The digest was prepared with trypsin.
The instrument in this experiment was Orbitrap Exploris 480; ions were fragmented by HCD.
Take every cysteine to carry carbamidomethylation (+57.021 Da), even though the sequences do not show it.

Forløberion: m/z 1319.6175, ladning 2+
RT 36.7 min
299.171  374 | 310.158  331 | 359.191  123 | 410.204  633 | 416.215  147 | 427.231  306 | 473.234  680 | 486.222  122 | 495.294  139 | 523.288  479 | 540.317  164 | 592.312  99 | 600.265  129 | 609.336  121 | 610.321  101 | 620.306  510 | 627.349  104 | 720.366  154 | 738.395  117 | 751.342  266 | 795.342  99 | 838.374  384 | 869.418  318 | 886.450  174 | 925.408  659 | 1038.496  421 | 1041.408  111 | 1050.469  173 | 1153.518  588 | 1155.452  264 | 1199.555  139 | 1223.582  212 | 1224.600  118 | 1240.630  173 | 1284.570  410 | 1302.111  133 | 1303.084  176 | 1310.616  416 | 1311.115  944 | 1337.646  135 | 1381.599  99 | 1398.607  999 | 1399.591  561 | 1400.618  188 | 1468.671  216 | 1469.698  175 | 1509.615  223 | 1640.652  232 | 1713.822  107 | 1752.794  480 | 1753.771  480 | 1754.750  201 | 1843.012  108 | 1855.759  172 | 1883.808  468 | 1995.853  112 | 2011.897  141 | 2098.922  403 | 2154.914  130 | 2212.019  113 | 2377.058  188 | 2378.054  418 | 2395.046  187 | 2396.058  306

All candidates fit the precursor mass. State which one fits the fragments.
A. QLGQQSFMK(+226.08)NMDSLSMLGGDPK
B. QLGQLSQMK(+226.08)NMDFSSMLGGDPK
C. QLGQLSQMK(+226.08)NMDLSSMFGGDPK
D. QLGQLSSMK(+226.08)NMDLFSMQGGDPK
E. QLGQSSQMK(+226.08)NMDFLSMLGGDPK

C: QLGQLSQMK(+226.08)NMDLSSMFGGDPK.

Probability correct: 0.90
Fragment matches: b3+ (299.17), y3+ (359.19), b4-NH3+ (410.20), y4+ (416.22), b4+ (427.23), y5+ (473.23), int. MK(+226.08) (486.22), b5-NH3+ (523.29), b5+ (540.32), int. MK(+226.08)N (600.27), b6-H2O+ (609.34), b6-NH3+ (610.32), y6+ (620.31), b6+ (627.35), y7+ (751.34), y8+ (838.37), b8-NH3+ (869.42), b8+ (886.45), y9+ (925.41), y10+ (1038.50), y11+ (1153.52), b9-NH3+ (1223.58), b9+ (1240.63), y12+ (1284.57), precursor-H2O++ (1310.62), precursor-NH3++ (1311.12), b10-NH3+ (1337.65), y13-NH3+ (1381.60), y13+ (1398.61), b11-NH3+ (1468.67), b13+ (1713.82), y14+ (1752.79), y15+ (1883.81), y16+ (2011.90), y17+ (2098.92), y18+ (2212.02), b20-H2O+ (2377.06), b20-NH3+ (2378.05), b20+ (2395.05), b20+ isotope (2396.06)